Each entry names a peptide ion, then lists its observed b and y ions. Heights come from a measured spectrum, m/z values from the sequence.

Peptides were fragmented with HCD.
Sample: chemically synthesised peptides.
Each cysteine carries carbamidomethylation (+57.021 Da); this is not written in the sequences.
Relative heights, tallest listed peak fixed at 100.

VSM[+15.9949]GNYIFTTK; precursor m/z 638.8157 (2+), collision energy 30
147.113;18% (y1)
187.108;21% (b2)
248.160;25% (y2)
334.143;3% (b3)
349.208;46% (y3)
391.165;2% (b4)
496.277;69% (y4)
505.208;3% (b5)
545.766;32% (y9++)
589.282;34% (y10++)
609.361;36% (y5)
668.271;3% (b6)
772.424;29% (y6)
781.355;2% (b7)
886.467;20% (y7)
943.488;100% (y8)
1090.524;19% (y9)
1177.556;21% (y10)

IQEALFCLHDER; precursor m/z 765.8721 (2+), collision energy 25
175.119;28% (y1)
242.150;52% (b2)
304.162;31% (y2)
371.193;51% (b3)
442.230;29% (b4)
555.314;20% (b5)
556.247;36% (y4)
645.301;33% (y10++)
669.331;17% (y5)
702.382;42% (b6)
709.330;38% (y11++)
829.362;41% (y6)
976.431;100% (y7)
1089.515;32% (y8)
1112.556;17% (b9)
1160.552;35% (y9)
1289.594;46% (y10)

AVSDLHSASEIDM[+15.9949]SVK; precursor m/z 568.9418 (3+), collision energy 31
147.113;16% (y1)
171.113;34% (b2)
246.181;3% (y2)
258.145;2% (b3)
298.141;1% (y5++)
333.213;4% (y3)
354.683;2% (y6++)
480.249;8% (y4)
595.276;15% (y5)
610.285;24% (y11++)
666.827;19% (y12++)
708.360;12% (y6)
724.340;6% (y13++)
767.856;100% (y14++)
817.391;7% (y15++)
837.402;5% (y7)
924.434;13% (y8)
995.471;9% (y9)
997.458;4% (b10)
1082.503;19% (y10)

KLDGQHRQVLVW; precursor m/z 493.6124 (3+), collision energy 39
205.097;87% (y1)
242.186;5% (b2)
304.166;16% (y2)
357.213;12% (b3)
414.235;1% (b4)
418.230;22% (b7++)
482.260;70% (b8++)
531.794;100% (b9++)
542.293;2% (b5)
588.336;49% (b10++)
637.870;5% (b11++)
679.352;5% (b6)
963.512;3% (b8)
1062.580;3% (b9)
1175.664;2% (b10)